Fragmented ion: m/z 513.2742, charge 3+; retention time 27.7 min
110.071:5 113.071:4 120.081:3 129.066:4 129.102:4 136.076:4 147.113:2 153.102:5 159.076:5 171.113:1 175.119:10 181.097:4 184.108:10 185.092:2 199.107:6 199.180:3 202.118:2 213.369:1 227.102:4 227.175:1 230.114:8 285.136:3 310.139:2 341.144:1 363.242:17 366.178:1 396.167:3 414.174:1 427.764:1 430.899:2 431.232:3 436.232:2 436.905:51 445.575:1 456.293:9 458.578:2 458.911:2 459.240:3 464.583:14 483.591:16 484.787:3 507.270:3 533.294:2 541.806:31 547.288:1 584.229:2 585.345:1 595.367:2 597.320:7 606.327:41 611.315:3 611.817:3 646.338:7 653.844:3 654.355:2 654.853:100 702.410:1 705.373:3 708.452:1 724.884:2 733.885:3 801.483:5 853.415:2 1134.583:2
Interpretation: AGTPENNELRPALR [99%]
Calculated monoisotopic mass: 1536.8009 Da
Mass error: -0.1 ppm
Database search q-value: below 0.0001
Observed mass: 1536.801 Da
Stretches of unproven order: L9-R10, P11-L13
Peak annotations: b2 = 129.066; internal-GT = 159.076; internal-TP-CO = 171.113; y1 = 175.119; internal-TP-H2O = 181.097; internal-TP = 199.107; a3 = 202.118; internal-PE = 227.102; b3 = 230.114; internal-PEN = 341.144; y6 2+ = 363.242; y7 2+ = 427.764; y11 3+ = 436.905; y4 = 456.293; y8 2+ = 484.787; p-H2O 3+ = 507.270; y9-NH3 2+ = 533.294; y9 2+ = 541.806; internal-PENNE = 584.229; y5-NH3 = 595.367; y10-H2O 2+ = 597.320; y10 2+ = 606.327; y11-NH3 2+ = 646.338; y11 2+ = 654.853; y12 2+ = 705.373; y6-NH3 = 708.452; y13-H2O 2+ = 724.884; y13 2+ = 733.885

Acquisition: The origin of the sample is Maribacter sp. MAR_2009_72. Protease used: trypsin. For these measurements the instrument was Q Exactive HF and fragmentation was done by HCD.